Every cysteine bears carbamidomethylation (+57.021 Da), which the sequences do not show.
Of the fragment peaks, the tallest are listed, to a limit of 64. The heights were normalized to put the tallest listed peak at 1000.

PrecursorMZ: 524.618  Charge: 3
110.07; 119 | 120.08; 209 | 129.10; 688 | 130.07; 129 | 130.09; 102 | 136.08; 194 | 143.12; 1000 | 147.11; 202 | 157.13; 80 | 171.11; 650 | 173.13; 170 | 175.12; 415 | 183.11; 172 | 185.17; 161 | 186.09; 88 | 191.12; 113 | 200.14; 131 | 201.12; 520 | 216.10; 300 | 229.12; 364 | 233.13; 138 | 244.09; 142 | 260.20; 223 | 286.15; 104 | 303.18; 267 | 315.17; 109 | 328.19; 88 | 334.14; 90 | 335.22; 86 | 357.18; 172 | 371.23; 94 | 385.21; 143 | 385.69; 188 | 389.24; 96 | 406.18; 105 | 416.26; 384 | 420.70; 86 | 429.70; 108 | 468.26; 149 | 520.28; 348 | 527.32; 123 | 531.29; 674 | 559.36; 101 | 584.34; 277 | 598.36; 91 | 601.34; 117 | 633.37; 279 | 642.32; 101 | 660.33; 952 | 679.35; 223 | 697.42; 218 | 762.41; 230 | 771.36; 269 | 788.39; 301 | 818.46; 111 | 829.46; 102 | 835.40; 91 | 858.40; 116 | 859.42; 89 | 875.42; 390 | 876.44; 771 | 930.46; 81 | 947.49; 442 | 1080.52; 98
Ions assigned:
- 175.12: y(1)
- 183.11: b(2)-NH3
- 200.14: b(2)
- 286.15: y(2)-NH3
- 303.18: y(2)
- 315.17: b(3)
- 328.19: int DLV
- 357.18: int DLQ
- 385.21: int DLVG
- 385.69: y(6)-H2O++
- 416.26: y(3)
- 429.70: y(7)-NH3++
- 527.32: b(5)
- 531.29: y(4)
- 584.34: b(6)
- 642.32: y(5)-H2O
- 660.33: y(5)
- 697.42: b(7)
- 771.36: y(6)-NH3
- 788.39: y(6)
- 858.40: y(7)-NH3
- 875.42: y(7)
Candidate peptides:
  AKDLVGLSQEDLQR: 99%
Mods: none
Elemental formula: C66H114N20O24
Calculated monoisotopic mass: 1570.8315 Da
Precursor neutral mass: 1570.832 Da
Further peaks fit a co-eluting peptide: VANEIMELK (2+), giving y(1) 147.11, b(2) 171.11, y(2) 260.20, y(3) 389.24, y(4) 520.28, y(5) 633.37, y(6) 762.41, y(7) 876.44, y(8) 947.49

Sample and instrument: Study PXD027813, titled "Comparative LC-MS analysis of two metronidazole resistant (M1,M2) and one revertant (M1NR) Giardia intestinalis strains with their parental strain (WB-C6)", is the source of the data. The sample was taken from Giardia lamblia ATCC 50803. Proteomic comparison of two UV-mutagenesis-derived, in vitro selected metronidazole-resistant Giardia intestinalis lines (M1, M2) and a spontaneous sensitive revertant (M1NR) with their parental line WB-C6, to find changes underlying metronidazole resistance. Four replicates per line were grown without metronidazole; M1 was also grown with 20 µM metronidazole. Recorded for this sample: material: trophozoite cells; medium: TYI-S-33; strain: WB-C6; genotype: parental, metronidazole sensitive. Proteins were proteolysed with trypsin. Spectra were acquired by HCD fragmentation; the instrument was Q Exactive Plus.